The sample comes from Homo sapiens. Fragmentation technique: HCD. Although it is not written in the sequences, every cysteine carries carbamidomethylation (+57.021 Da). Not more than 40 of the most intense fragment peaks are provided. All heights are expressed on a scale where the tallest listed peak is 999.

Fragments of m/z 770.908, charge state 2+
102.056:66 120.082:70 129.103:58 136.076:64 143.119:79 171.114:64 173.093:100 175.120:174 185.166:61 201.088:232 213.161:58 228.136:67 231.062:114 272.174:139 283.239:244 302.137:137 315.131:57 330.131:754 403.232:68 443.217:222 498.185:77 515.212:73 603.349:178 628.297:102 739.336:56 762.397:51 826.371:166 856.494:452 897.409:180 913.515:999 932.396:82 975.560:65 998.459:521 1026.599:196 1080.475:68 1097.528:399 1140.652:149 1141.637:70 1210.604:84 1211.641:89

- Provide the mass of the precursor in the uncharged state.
  From (m/z − 1.00728) × 2 we get 1539.801 Da.

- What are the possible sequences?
  AEEANLGPGVSIVER
Est. probability: 99%

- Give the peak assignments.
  {"913.515": "y9", "330.131": "b3", "856.494": "y8", "201.088": "b2", "1026.599": "y10", "603.349": "y5", "175.120": "y1", "1140.652": "y11", "302.137": "a3", "628.297": "b6", "173.093": "a2", "143.119": "internal LG-CO", "498.185": "b5-NH3", "515.212": "b5", "403.232": "y3", "228.136": "internal NL", "102.056": "Imm-E", "171.114": "internal LG", "185.166": "internal IV-CO", "213.161": "internal IV", "315.131": "internal EAN", "762.397": "precursor-NH3++"}
Looks chimeric with: DDVIVTASNFSSER (2+, m/z 770.37): b2 231.062, b4 443.217, y6 739.336, y7 826.371, y8 897.409, y9 998.459, y10 1097.528